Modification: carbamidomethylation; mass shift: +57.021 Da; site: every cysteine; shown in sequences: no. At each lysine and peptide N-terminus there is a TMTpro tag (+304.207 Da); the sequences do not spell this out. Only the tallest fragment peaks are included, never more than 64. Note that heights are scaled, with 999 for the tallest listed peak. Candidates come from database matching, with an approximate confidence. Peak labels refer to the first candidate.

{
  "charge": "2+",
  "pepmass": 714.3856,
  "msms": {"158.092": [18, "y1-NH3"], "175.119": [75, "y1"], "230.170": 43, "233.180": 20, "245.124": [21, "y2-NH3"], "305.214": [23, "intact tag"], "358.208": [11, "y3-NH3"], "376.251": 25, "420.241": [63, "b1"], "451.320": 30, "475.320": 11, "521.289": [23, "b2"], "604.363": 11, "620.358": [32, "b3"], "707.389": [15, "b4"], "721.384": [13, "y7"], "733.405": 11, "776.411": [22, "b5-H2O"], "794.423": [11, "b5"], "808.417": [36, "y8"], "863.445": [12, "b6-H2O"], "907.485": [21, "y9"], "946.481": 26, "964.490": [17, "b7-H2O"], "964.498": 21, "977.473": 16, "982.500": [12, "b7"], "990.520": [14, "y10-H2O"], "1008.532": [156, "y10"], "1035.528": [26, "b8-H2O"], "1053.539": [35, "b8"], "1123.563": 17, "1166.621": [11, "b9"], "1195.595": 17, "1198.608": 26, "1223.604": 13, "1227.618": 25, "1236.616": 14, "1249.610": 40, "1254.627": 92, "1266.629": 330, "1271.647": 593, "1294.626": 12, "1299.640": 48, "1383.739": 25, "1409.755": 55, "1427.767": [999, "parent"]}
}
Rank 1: DTVSSSTALSR
How sure: 99%
Close rivals: nothing close
Molecular formula: C52[13C]7H103N15[15N]2O23
Error: -1.5 ppm
Cleavages seen: 9 of 10
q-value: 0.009
Source protein: Methyl-CpG-binding protein 2 (MECP2, A0A9F5MRX6)
Position in protein: 386-396
Observed mass: 1426.757 Da
Order not fixed by the main ion series: S6-T7

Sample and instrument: The biological material was derived from Python bivittatus. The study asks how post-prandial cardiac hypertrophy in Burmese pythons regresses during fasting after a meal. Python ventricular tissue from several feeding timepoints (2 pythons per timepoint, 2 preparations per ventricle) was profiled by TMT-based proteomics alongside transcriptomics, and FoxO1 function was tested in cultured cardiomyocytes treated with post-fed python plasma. Sample details: material: heart ventricle tissue; mixed: pooled feeding timepoints (TMT multiplex). Proteins were proteolysed with trypsin. Source instrument: Q Exactive HF-X. Fragment peaks have been charge-reduced to 1+ wherever their charge could be determined.